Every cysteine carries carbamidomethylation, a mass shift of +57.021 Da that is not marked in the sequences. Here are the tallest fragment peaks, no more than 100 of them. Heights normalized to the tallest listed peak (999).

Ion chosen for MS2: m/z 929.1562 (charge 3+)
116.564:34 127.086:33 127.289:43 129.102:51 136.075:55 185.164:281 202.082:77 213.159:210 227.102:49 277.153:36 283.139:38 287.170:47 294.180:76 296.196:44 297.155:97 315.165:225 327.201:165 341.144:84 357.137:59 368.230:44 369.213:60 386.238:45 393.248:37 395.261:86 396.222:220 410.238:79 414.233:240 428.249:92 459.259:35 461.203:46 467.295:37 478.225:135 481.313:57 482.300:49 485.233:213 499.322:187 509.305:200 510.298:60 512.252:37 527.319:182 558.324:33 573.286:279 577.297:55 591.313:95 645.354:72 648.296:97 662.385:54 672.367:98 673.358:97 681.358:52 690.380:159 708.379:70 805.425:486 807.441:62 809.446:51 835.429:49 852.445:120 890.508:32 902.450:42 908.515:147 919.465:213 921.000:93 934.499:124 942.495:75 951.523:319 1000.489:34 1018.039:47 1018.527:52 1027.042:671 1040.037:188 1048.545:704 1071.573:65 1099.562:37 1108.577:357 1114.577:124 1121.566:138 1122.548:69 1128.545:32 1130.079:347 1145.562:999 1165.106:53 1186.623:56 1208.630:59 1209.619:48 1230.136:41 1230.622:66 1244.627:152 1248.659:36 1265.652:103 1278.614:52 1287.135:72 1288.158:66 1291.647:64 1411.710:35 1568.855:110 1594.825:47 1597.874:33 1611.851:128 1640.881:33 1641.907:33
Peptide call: LVNSLYPDGSKPVK(carb)VPENPPSMVFK
Probability: 85%
Modifications: carbamylation on K14 | Theoretical neutral mass: 2784.4520 Da | Mass error: -1.9 ppm | Share of listed intensity explained: 64% | Cleavages seen: 14 of 24 | Source protein: Transgelin (TAGLN, Q01995) | Residues: 65-89 | Organism: Homo sapiens | Observed mass: 2784.447 Da
Peak identities:
129.102	y1-H2O
136.075	immonium Y
185.164	a2
202.082	int NS
213.159	b2
227.102	int PE
277.153	y2-NH3
294.180	y2
297.155	y5-H2O 2+
315.165	int NSL
327.201	b3
341.144	int PEN
357.137	int PDGS
368.230	int PVK(carb)
386.238	a4
393.248	y3
396.222	b4-H2O
414.233	b4
467.295	int PVK(carb)V
478.225	int NSLY
485.233	int PDGSK
499.322	a5
509.305	b5-H2O
510.298	b5-NH3
512.252	int PPSMV
527.319	b5
573.286	y10 2+
662.385	a6
672.367	b6-H2O
673.358	b6-NH3
690.380	b6
708.379	y6
805.425	y7
902.450	b8
919.465	y8
942.495	y17 2+
1040.037	y19-NH3 2+
1048.545	y19 2+
1121.566	y20-NH3 2+
1128.545	y10-NH3
1130.079	y20 2+
1145.562	y10
1186.623	y21 2+
1230.136	y22 2+
1244.627	y11
1287.135	y23 2+
1594.825	y14-NH3
1611.851	y14
1640.881	b15

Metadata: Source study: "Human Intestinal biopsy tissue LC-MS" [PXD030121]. Species of origin: Homo sapiens. Sample conditions: material: colon biopsy tissue; clinical group: severe ulcerative colitis; treatment: none (no infliximab history). Enzyme: trypsin. Note that the data were acquired on Orbitrap Exploris 480 with HCD fragmentation.